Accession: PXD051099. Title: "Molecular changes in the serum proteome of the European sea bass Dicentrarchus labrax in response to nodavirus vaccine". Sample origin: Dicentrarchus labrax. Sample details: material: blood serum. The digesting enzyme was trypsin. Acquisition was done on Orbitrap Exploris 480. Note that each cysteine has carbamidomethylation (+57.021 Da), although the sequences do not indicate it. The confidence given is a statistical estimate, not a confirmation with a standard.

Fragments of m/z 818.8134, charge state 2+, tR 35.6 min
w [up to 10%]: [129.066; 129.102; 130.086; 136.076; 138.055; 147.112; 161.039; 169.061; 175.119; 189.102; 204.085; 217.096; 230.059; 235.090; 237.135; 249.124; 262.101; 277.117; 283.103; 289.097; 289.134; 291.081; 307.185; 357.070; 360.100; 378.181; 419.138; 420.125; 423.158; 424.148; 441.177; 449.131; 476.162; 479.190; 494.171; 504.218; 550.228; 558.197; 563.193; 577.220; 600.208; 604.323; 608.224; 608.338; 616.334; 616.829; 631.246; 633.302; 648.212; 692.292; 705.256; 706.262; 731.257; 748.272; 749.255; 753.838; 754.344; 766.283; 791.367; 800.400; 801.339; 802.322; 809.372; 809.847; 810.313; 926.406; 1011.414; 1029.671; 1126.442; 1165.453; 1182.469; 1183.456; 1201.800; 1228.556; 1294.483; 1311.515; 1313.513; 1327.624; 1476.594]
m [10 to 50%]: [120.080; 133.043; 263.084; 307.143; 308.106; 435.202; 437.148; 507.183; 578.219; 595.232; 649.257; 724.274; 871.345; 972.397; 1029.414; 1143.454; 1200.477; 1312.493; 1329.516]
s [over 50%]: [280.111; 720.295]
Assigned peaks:
  120.08 F immonium
  129.07 internal-GA
  129.10 y1-H2O
  130.09 y1-NH3
  133.04 a1
  147.11 y1
  249.12 internal-TF
  277.12 internal-FE
  280.11 a2
  289.10 internal-CGA
  289.13 y2-H2O
  307.14 y2
  308.11 b2
  378.18 y3
  419.14 b3-H2O
  435.20 y4
  437.15 b3
  476.16 b4-H2O
  494.17 b4
  595.23 y5
  648.21 b6-NH3
  706.26 y6-H2O
  724.27 y6
  748.27 b7-H2O
  749.26 b7-NH3
  766.28 b7
  871.35 y7
  972.40 y8
  1029.41 y9
  1143.45 y10
  1182.47 y11-H2O
  1183.46 y11-NH3
  1200.48 y11
  1311.52 y12-H2O
  1329.52 y12
  1476.59 y13
Possible sequences:
1. CFEGNGTFECGACK: 99%
Chemical formula: C66H97N19O24S3; Theoretical neutral mass: 1635.6116 Da; Matched intensity: 58%; Bond coverage: 13 of 13; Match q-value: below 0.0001; Species: Dicentrarchus labrax; Measured neutral mass: 1635.612 Da; Order taken from the database: none